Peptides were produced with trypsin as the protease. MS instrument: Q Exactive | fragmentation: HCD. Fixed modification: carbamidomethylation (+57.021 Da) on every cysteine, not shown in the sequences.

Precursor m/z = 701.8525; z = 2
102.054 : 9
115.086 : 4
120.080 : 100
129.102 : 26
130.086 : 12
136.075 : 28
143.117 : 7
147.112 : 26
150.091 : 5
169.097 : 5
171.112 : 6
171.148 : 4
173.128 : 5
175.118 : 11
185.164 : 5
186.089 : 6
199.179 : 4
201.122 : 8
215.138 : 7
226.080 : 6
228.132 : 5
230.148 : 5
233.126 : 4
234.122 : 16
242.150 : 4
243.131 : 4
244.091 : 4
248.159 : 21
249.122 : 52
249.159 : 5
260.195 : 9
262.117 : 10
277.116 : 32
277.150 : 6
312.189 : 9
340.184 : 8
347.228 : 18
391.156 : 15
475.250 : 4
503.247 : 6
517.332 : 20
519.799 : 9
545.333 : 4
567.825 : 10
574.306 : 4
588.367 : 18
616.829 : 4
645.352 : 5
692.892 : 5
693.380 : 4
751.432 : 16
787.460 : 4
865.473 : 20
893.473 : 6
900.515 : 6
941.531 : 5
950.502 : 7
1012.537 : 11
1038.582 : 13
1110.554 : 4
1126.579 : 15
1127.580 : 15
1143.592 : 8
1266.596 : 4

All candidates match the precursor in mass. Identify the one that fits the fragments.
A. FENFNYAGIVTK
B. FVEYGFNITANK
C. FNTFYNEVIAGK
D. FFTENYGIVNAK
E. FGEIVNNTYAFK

A
Matched b and y ions: 11 for A, 1 for B, 3 for C, 1 for D and 1 for E.

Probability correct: 99%
Peak annotations: 102.054 is immonium E, 120.080 is immonium F, 129.102 is y(1)-H2O, 130.086 is y(1)-NH3, 136.075 is immonium Y, 143.117 is int(GI-CO), 147.112 is y(1), 171.112 is int(GI), 173.128 is int(VT-CO), 201.122 is int(VT), 226.080 is int(EN-H2O), 230.148 is y(2)-H2O, 234.122 is int(NF-CO), 242.150 is int(AGI), 244.091 is int(EN), 248.159 is y(2), 249.122 is a(2), 262.117 is int(NF), 277.116 is b(2), 347.228 is y(3), 391.156 is b(3), 517.332 is y(5), 588.367 is y(6), 751.432 is y(7), 865.473 is y(8), 1012.537 is y(9), 1126.579 is y(10), 1127.580 is y(10) M+1